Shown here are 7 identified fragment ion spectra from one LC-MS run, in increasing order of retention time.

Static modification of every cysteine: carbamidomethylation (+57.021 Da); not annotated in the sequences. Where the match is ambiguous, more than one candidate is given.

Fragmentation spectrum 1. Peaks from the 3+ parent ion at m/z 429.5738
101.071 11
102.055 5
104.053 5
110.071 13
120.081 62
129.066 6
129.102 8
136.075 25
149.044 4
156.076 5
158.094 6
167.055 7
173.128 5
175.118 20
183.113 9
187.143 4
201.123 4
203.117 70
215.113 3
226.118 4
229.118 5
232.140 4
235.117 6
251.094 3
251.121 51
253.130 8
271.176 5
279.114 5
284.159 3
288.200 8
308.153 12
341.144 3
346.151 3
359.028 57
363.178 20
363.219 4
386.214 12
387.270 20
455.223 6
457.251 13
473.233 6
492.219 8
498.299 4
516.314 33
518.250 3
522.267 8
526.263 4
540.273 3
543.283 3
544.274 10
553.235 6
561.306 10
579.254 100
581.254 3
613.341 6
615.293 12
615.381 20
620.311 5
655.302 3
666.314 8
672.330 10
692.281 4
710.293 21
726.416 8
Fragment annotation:
175.118: y1 +R
288.200: y2 +L
387.270: y3 +V
516.314: y4 +E
615.381: y5 +V
473.233: b4
544.274: b5 +A
672.330: b6 +Q
158.094: y1-NH3
271.176: y2-NH3
498.299: y4-H2O
726.416: y6-NH3
363.219: y6-H2O^2
226.118: b2-NH3
455.223: b4-H2O
526.263: b5-H2O
655.302: b6-NH3
101.071: imm Q
102.055: imm E
Peptide call: KNETAQVEVLR
Confidence in the match: 0.99
Calculated monoisotopic mass: 1285.6990 Da; Mass error: +0.4 ppm; Taxon: Marchantia polymorpha

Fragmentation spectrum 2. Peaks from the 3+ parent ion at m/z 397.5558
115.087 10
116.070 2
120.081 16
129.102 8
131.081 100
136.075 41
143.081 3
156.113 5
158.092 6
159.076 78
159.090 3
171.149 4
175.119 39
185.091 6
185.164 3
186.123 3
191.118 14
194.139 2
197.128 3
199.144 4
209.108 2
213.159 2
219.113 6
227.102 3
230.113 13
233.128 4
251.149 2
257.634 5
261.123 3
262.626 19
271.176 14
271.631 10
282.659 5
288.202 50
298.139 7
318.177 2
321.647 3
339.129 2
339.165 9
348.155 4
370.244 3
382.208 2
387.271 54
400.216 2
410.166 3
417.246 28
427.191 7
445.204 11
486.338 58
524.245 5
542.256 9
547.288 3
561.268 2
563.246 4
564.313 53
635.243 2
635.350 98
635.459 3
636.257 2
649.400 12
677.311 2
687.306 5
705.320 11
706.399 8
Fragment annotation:
175.119: y1 +R
288.202: y2 +L
387.271: y3 +V
194.139: y3^2
486.338: y4 +V
649.400: y5 +Y
417.246: y7^2 +SP
186.123: b2 +GK
445.204: b5 +DGS
542.256: b6 +P
271.631: b6^2
705.320: b7 +Y
158.092: y1-NH3
271.176: y2-NH3
370.244: y3-NH3
427.191: b5-H2O
524.245: b6-H2O
262.626: b6-H2O^2
687.306: b7-H2O
171.149: int. VV-CO
185.091: int. SP
185.164: int. VL-CO
199.144: int. VV
213.159: int. VL
233.128: int. PY-CO
261.123: int. PY
348.155: int. SPY
136.075: imm Y
Peptide call: GKDGSPYVVLR
Confidence in the match: 0.99
Calculated monoisotopic mass: 1189.6455 Da; Mass error: +0.0 ppm; Taxon: Marchantia polymorpha

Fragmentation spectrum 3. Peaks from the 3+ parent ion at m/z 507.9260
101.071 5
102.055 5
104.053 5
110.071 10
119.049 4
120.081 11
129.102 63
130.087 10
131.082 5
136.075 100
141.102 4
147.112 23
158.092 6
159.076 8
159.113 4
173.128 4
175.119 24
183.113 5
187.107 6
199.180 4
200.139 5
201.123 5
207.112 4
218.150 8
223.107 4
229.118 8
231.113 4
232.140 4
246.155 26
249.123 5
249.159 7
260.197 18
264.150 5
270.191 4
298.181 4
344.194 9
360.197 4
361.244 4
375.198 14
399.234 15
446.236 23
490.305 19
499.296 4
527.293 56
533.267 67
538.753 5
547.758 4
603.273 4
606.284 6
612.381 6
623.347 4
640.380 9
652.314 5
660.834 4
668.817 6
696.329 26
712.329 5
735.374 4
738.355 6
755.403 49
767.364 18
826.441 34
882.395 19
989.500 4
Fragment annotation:
175.119: y1 +R
246.155: y2 +A
375.198: y3 +E
446.236: y4 +A
533.267: y5 +S
696.329: y6 +Y
767.364: y7 +A
882.395: y8 +D
270.191: b2 +RL
399.234: b3 +E
527.293: b4 +Q
264.150: b4^2
640.380: b5 +I
755.403: b6 +D
826.441: b7 +A
989.500: b8 +Y
158.092: y1-NH3
623.347: b5-NH3
499.296: a4
612.381: a5
131.082: int. SA-CO
159.076: int. SA
201.123: int. ID-CO
229.118: int. ID
101.071: imm Q
102.055: imm E
136.075: imm Y
Peptide call: RLEQIDAYSAEAR
Confidence in the match: 0.99
Calculated monoisotopic mass: 1520.7583 Da; Mass error: -1.4 ppm; Taxon: Marchantia polymorpha

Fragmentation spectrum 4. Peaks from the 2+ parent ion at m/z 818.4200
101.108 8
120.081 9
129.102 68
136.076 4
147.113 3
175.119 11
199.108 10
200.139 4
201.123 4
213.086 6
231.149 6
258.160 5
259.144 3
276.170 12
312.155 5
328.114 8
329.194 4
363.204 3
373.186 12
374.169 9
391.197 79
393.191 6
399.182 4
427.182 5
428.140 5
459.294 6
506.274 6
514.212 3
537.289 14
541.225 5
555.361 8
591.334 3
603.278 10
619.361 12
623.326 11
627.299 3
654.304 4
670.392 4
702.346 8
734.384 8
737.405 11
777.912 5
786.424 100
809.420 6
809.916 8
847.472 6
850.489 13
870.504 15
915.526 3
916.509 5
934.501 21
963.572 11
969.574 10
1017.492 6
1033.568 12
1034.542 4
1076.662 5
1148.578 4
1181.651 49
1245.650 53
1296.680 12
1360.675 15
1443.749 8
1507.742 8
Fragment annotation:
175.119: y1 +R
393.191: y3 +AM[Oxidation]
506.274: y4 +I
619.361: y5 +I
734.384: y6 +D
847.472: y7 +L
934.501: y8 +S
1033.568: y9 +V
1245.650: y11 +PD
623.326: y11^2
1360.675: y12 +D
1507.742: y13 +F
276.170: b2 +KF
391.197: b3 +D
603.278: b5 +PD
702.346: b6 +V
1017.492: b9 +SLD
329.194: y3-CH4SO
555.361: y5-CH4SO
870.504: y8-CH4SO
969.574: y9-CH4SO
1181.651: y11-CH4SO
1443.749: y13-CH4SO
258.160: b2-H2O
259.144: b2-NH3
373.186: b3-H2O
374.169: b3-NH3
1296.680: b12-H2O
101.108: a1
363.204: a3
786.424: parent-CH4SO^2
809.420: parent-H2O^2
809.916: parent-NH3^2
201.123: int. SL
213.086: int. DP
312.155: int. PDV
328.114: int. DPD
427.182: int. DPDV
627.299: int. PDVSLD
120.081: imm F
Peptide call: KFDPDVSLDIIAM[Oxidation]R
Confidence in the match: 0.90
Calculated monoisotopic mass: 1634.8338 Da; Mass error: -5.1 ppm; Taxon: Marchantia polymorpha
Probably mixed in: EGSGDLLILSLPHQR, charge 2, m/z 817.95; its peaks: y4 537.289, y6 737.405, y7 850.489, y8 963.572, y9 1076.662

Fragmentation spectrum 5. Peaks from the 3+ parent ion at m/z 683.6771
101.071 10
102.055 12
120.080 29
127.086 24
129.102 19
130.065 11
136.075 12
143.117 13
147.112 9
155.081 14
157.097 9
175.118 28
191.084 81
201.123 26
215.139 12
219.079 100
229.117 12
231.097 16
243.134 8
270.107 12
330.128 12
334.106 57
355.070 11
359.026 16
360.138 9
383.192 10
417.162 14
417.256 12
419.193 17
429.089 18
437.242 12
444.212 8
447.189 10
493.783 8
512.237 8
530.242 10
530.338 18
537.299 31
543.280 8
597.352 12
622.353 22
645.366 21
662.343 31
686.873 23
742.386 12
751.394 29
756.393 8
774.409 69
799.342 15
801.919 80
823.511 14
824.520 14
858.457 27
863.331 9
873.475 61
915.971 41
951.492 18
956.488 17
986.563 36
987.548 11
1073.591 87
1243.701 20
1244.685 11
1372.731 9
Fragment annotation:
175.118: y1 +R
417.256: y3 +NK
530.338: y4 +L
645.366: y5 +D
774.409: y6 +E
873.475: y7 +V
437.242: y7^2
986.563: y8 +L
493.783: y8^2
1073.591: y9 +S
537.299: y9^2
1243.701: y11 +GI
622.353: y11^2
1372.731: y12 +E
686.873: y12^2
751.394: y13^2 +E
801.919: y14^2 +T
858.457: y15^2 +I
915.971: y16^2 +D
951.492: y17^2 +A
219.079: b2 +M[Oxidation]A
334.106: b3 +D
447.189: b4 +I
756.393: y6-H2O
742.386: y13-H2O^2
155.081: b2-CH4SO
270.107: b3-CH4SO
383.192: b4-CH4SO
799.342: b8-CH4SO
191.084: a2
419.193: a4
662.343: parent-CH4SO^3
201.123: int. IS
215.139: int. IT
229.117: int. DI
231.097: int. TE
360.138: int. TEE
417.162: int. TEEG
102.055: imm E
Peptide call: M[Oxidation]ADITEEGISLVEDLNKR
Confidence in the match: 0.99
Calculated monoisotopic mass: 2048.0096 Da; Mass error: -0.1 ppm

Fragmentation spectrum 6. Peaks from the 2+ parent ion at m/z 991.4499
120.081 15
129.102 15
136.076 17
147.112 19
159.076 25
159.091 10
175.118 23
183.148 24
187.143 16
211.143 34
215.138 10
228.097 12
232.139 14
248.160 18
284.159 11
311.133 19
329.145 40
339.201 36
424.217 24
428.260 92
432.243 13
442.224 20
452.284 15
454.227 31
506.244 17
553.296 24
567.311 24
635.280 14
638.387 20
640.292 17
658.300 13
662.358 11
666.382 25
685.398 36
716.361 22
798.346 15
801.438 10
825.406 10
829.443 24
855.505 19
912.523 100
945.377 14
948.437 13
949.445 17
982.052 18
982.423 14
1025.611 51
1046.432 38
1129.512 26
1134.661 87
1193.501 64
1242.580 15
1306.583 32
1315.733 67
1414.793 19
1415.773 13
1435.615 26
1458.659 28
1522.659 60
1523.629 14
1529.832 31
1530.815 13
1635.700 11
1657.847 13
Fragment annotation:
147.112: y1 +K
248.160: y2 +T
506.244: y4 +EE
635.280: y5 +E
798.346: y6 +Y
945.377: y7 +M[Oxidation]
1046.432: y8 +T
1193.501: y9 +F
1306.583: y10 +L
1435.615: y11 +E
1522.659: y12 +S
159.076: b2 +SA
129.102: y1-H2O
1242.580: y10-CH4SO
1458.659: y12-CH4SO
228.097: b3-H2O
329.145: b4-H2O
442.224: b5-H2O
658.300: b7-H2O
120.081: imm F
136.076: imm Y
Peptide call: SASTLSELFTM[Oxidation]YEEETK
Confidence in the match: 0.99
Calculated monoisotopic mass: 1980.8874 Da; Mass error: -1.1 ppm; Taxon: Marchantia polymorpha

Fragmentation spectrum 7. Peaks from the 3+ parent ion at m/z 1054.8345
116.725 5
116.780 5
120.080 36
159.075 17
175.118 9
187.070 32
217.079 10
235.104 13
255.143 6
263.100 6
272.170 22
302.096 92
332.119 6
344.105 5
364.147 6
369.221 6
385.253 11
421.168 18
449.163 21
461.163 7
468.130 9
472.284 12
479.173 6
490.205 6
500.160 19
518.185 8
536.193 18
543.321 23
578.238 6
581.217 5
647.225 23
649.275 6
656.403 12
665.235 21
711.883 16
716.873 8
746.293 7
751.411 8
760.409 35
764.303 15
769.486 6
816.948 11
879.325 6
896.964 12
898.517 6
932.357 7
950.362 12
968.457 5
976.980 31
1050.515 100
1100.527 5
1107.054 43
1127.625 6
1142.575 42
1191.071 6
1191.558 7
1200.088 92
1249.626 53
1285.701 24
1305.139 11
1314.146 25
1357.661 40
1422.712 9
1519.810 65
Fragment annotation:
175.118: y1 +R
272.170: y2 +P
385.253: y3 +L
472.284: y4 +S
543.321: y5 +A
656.403: y6 +I
769.486: y7 +I
1127.625: y10 +TQE
1285.701: y12 +GT
711.883: y13^2 +H
1519.810: y14 +P
760.409: y14^2
816.948: y15^2 +L
896.964: y16^2 +C
976.980: y17^2 +C
1050.515: y18^2 +F
1107.054: y19^2 +I
1142.575: y20^2 +A
1200.088: y21^2 +D
1249.626: y22^2 +V
1314.146: y23^2 +E
1357.661: y24^2 +S
187.070: b2 +DA
302.096: b3 +D
449.163: b4 +F
536.193: b5 +S
665.235: b6 +E
764.303: b7 +V
879.325: b8 +D
950.362: b9 +A
255.143: y2-NH3
751.411: y14-H2O^2
968.457: y17-NH3^2
1191.071: y21-H2O^2
1305.139: y23-H2O^2
518.185: b5-H2O
647.225: b6-H2O
746.293: b7-H2O
932.357: b9-H2O
159.075: a2
421.168: a4
217.079: int. SE
235.104: int. FS
263.100: int. DF
364.147: int. FSE
468.130: int. FCC
479.173: int. DFSE
581.217: int. IFCC
120.080: imm F
Peptide call: DADFSEVDAIFCCLPHGTTQEIIASLPR
Confidence in the match: 0.99
Calculated monoisotopic mass: 3161.4798 Da; Mass error: +0.6 ppm

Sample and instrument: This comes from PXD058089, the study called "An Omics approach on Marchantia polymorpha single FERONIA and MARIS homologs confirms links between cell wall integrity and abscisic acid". The biological material was derived from Marchantia polymorpha. Experimental condition: run type: fraction series; material: thallus with rhizoids; pooled conditions: Tak-1, Tak-2, Mpfer-1, Mpmri-1; extract: strong cation exchange fractionation; fraction: SCX fraction 8. The digesting enzyme was trypsin. Which instrument and fragmentation? Q Exactive Plus and HCD.